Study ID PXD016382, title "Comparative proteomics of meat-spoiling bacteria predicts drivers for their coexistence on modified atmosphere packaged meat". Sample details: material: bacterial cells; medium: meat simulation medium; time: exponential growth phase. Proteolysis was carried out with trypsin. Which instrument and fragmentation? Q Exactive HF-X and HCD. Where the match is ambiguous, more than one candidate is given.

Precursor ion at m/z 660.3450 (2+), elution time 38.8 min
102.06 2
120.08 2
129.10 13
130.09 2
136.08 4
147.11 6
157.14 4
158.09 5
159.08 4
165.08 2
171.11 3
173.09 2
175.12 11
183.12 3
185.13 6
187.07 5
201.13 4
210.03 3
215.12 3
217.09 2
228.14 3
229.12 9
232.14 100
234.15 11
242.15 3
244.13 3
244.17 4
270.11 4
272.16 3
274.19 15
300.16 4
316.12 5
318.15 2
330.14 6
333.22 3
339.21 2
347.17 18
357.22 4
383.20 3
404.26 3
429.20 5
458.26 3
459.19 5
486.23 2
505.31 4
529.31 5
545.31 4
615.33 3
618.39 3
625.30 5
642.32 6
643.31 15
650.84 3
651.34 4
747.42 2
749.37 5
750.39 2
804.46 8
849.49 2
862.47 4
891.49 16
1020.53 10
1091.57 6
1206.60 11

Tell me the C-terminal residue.
K (lysine).

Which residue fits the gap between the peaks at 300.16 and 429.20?
The distance between the peaks is 129.04, which fits the residue mass of glutamate (E), 129.04.

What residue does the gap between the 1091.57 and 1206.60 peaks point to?
Gap 115.03: asparagine (N) with deamidation, residue mass 115.03.

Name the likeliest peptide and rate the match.
IN[Deamidated]AESGELTAVSK [almost certain, 99%]

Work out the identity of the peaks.
102.06: immonium E; 129.10: y1-H2O; 130.09: y1-NH3; 147.11: y1; 201.13: a2; 229.12: b2; 234.15: y2; 272.16: a3; 300.16: b3; 316.12: internal-N[Deamidated]AE; 333.22: y3; 404.26: y4; 429.20: b4; 505.31: y5; 618.39: y6; 651.34: p-H2O++; 804.46: y8; 891.49: y9; 1020.53: y10; 1091.57: y11; 1206.60: y12

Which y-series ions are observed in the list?
y1, y2, y3, y4, y5, y6, y8, y9, y10, y11 and y12.

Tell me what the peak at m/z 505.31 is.
At m/z 505.31 the ion is y5, which denotes the last 5 residues (TAVSK), charge 1+.

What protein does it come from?
6-phosphogluconolactonase (CNY62_03830, A0A1D2L2R4, Brochothrix thermosphacta), residues 320 to 332 (not unique: other genes encoding it, 1).

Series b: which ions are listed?
b2, b3 and b4.